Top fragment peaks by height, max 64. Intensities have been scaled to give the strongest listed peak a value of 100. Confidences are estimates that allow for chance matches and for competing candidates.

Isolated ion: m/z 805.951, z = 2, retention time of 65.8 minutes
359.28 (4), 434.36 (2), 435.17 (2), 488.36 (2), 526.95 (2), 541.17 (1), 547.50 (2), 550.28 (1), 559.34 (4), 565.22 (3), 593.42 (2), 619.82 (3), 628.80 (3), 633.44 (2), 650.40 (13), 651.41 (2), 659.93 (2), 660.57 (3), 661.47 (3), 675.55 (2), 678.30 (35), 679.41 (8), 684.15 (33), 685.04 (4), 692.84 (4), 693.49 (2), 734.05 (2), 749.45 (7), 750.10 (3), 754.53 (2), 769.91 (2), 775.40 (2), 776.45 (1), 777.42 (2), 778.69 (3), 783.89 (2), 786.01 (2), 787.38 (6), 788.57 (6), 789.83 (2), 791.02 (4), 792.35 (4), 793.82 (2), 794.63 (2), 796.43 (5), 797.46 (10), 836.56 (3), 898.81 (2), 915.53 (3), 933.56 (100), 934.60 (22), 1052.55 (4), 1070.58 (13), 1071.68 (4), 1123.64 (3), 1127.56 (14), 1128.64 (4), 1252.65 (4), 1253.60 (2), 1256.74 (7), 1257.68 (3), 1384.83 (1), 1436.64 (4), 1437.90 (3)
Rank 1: IIQEGHPSALAEAIR[Label:13C(6)]
Probability: 99%
Competing matches: none found
Molecular formula: C64[13C]6H117N21O22
Bond coverage: 8 of 14
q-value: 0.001
Organism: Saccharomyces cerevisiae
Observed mass: 1609.887 Da
Order not fixed by the main ion series: A9-L10, A11-R15
Fragment ions:
933.56: y9
678.30: b6
684.15: y13-H2O^2
934.60: y9 13C
1127.56: y11
650.40: a6
1070.58: y10
679.41: b6 13C
749.45: y7
1256.74: y12
692.84: y13^2
1128.64: y11 13C
1052.55: y10-H2O
1071.68: y10 13C
1257.68: y12 13C
836.56: y8
628.80: y12^2
619.82: y12-H2O^2
565.22: y5
775.40: b7

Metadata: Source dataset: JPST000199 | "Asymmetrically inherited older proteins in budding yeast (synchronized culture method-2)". The sample analysed here came from Saccharomyces cerevisiae. Protease for the digest: trypsin. Instrument of acquisition: LTQ Orbitrap. Expect fragment mass errors of up to 0.5 m/z.